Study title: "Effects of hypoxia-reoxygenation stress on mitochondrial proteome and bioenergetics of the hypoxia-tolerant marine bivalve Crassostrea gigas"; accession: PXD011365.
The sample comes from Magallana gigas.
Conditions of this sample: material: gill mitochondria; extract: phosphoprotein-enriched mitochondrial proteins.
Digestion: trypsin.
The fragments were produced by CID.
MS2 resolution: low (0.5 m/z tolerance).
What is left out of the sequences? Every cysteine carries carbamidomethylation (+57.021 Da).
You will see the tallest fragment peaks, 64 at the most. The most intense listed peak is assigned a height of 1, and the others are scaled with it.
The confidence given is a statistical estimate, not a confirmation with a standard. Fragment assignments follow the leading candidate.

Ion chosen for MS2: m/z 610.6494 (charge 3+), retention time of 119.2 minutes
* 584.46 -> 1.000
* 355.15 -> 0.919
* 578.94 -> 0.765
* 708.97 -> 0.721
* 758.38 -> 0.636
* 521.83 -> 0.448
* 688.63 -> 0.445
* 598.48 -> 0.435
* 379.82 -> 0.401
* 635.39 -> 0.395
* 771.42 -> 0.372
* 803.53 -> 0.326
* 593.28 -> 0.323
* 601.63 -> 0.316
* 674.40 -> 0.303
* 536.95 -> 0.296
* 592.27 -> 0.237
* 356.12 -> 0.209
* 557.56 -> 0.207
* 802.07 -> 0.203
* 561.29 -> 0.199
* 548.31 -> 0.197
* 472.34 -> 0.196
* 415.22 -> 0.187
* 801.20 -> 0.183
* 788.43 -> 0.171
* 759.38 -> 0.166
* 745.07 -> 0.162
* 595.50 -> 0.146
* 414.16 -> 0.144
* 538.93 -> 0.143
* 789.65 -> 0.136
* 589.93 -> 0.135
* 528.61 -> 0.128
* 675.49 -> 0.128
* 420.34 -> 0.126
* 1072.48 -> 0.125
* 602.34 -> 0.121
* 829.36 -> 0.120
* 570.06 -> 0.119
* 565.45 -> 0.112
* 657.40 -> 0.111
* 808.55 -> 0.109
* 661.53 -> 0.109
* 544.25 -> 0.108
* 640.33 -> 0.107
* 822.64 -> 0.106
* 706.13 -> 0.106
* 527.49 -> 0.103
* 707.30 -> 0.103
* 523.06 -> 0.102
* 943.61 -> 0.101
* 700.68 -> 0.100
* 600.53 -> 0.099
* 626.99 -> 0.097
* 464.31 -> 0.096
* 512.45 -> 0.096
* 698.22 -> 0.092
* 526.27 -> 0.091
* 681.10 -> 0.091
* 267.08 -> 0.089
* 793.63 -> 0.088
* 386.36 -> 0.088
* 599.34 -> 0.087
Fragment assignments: 420.34 y4, 548.31 y5, 661.53 y6, 758.38 y7, 379.82 y7++, 829.36 y8, 415.22 y8++, 943.61 y9, 472.34 y9++, 521.83 y10++, 578.94 y11++, 635.39 y12++, 708.97 y13++, 822.64 y15++, 414.16 b4, 561.29 b5, 674.40 b6, 788.43 b7, 1072.48 b10, 536.95 b10++, 706.13 b13++, 771.42 b14++, 544.25 b5-NH3, 657.40 b6-NH3, 675.49 b6 13C, 759.38 y7 13C
First choice: GENIFLNVNAPLQMGGR 0.99
Elemental formula: C79H128N24O24S; Calculated monoisotopic mass: 1828.9254 Da; Matched intensity: 47%; Bond coverage: 12 of 16; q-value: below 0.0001; Stretches of unproven order: G1-E2, N3-I4, G15-R17